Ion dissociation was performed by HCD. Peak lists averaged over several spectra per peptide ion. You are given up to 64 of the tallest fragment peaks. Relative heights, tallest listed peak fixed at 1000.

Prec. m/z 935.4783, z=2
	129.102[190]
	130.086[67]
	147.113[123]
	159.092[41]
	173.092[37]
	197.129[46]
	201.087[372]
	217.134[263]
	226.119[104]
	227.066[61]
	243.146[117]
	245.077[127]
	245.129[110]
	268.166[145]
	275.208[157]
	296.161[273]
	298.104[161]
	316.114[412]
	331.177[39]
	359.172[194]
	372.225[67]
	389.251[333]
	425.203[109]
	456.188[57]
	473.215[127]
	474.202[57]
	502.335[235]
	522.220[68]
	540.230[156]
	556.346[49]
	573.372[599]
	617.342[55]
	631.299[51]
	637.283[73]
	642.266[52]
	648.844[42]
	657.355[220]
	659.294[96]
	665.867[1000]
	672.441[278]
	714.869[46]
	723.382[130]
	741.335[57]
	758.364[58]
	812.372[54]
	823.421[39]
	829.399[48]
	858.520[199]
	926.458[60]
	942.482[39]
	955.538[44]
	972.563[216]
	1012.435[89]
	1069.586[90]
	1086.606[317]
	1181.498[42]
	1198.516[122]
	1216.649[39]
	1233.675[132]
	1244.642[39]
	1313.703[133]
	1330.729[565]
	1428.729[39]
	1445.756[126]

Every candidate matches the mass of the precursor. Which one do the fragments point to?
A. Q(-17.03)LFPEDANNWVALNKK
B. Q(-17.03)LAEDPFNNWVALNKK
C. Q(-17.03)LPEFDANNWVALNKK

B, sequence Q(-17.03)LAEDPFNNWVALNKK.

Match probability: 99%
Peak assignments: {"y1": 147.113, "y2": 275.208, "y3": 389.251, "y4": 502.335, "y5": 573.372, "y6": 672.441, "y7": 858.520, "y8": 972.563, "y9": 1086.606, "y10": 1233.675, "y10^2": 617.342, "y11": 1330.729, "y11^2": 665.867, "y12": 1445.756, "y12^2": 723.382, "y14^2": 823.421, "b3": 296.161, "b4": 425.203, "b5": 540.230, "b6": 637.283, "b9": 1012.435, "b10": 1198.516, "y1-H2O": 129.102, "y1-NH3": 130.086, "y3-NH3": 372.225, "y5-NH3": 556.346, "y8-NH3": 955.538, "y9-NH3": 1069.586, "y10-NH3": 1216.649, "y11-NH3": 1313.703, "y11-NH3^2": 657.355, "y12-NH3": 1428.729, "y12-NH3^2": 714.869, "b5-H2O": 522.220, "b10-NH3": 1181.498, "a2": 197.129, "a3": 268.166, "internal-AE-CO": 173.092, "internal-AE": 201.087, "internal-PF-CO": 217.134, "internal-ED-H2O": 227.066, "internal-NK": 243.146, "internal-ED": 245.077, "internal-PF": 245.129, "internal-AED-H2O": 298.104, "internal-AED": 316.114, "internal-PFN": 359.172, "internal-PFNN": 473.215, "internal-DPFN": 474.202, "internal-PFNNW": 659.294, "internal-PFNNWV": 758.364, "immonium W": 159.092}